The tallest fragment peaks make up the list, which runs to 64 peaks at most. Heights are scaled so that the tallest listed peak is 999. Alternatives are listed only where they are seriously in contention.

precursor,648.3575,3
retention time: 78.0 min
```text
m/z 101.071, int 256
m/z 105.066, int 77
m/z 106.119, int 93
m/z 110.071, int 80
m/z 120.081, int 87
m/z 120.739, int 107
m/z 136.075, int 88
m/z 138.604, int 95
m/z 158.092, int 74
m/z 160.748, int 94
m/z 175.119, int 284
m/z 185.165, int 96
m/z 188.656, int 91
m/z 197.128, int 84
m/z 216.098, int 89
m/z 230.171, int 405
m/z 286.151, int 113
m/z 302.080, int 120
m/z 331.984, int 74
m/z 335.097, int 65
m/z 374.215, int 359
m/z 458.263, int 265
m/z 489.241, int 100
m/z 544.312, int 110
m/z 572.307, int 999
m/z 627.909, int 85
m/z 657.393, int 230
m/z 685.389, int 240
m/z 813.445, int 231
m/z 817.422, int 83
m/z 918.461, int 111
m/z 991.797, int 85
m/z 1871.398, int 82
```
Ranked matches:
1. [+229.1629]-PMNIQLVTSQIDAQR, 99%
Mods: a TMT 6/10/11-plex tag on the N-terminus
Monoisotopic mass: 1942.0509 Da
Error: -0.1 ppm
Bonds covered: 9 of 14
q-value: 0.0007
Organism: Homo sapiens
Precursor neutral mass: 1942.051 Da
Order not shown by the fragments: P1-M2, L6-V7, S9-I11, A13-Q14
Labelled peaks:
101.071,imm. Q
158.092,y1-NH3
175.119,y1
216.098,int. SQ
230.171,intact tag
286.151,y2-NH3
374.215,y3
458.263,b2
489.241,y4
544.312,a3
572.307,b3
657.393,a4
685.389,b4
813.445,b5
817.422,y7
918.461,y8

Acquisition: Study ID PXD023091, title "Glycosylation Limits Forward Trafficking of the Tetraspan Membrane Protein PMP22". Organism: Homo sapiens. Digested with trypsin. MS/MS fragmentation: HCD.